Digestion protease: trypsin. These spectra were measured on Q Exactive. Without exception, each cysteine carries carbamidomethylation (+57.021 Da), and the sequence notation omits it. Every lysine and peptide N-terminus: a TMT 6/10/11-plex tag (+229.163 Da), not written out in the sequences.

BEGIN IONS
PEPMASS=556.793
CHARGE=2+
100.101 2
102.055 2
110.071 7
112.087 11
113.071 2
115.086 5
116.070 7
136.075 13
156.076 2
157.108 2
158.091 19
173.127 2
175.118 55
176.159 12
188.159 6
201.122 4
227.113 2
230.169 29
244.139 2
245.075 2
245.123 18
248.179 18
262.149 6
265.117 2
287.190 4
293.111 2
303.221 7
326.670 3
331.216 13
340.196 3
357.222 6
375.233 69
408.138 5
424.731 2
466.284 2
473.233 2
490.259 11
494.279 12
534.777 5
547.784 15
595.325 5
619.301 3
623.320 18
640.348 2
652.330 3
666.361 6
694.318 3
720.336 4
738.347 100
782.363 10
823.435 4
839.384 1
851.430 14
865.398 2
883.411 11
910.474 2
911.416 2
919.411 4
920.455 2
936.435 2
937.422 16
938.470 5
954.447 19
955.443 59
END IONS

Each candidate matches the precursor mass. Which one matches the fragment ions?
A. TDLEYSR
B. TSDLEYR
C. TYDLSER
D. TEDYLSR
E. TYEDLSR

E; TYEDLSR.

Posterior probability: 99%
Assigned peaks:
* 102.055 = E immonium
* 112.087 = R-17 immonium
* 136.075 = Y immonium
* 157.108 = y1-18
* 158.091 = y1-17
* 173.127 = internal LS-28
* 175.118 = y1
* 201.122 = internal LS
* 230.169 = whole tag
* 244.139 = y2-18
* 245.075 = internal ED
* 245.123 = y2-17
* 262.149 = y2
* 265.117 = internal YE-28
* 293.111 = internal YE
* 303.221 = a1
* 331.216 = b1
* 357.222 = y3-18
* 375.233 = y3
* 408.138 = internal YED
* 466.284 = a2
* 473.233 = y4-17
* 490.259 = y4
* 494.279 = b2
* 547.784 = precursor-18(2+)
* 595.325 = a3
* 619.301 = y5
* 623.320 = b3
* 720.336 = b4-18
* 738.347 = b4
* 782.363 = y6
* 823.435 = a5
* 851.430 = b5
* 920.455 = b6-18
* 938.470 = b6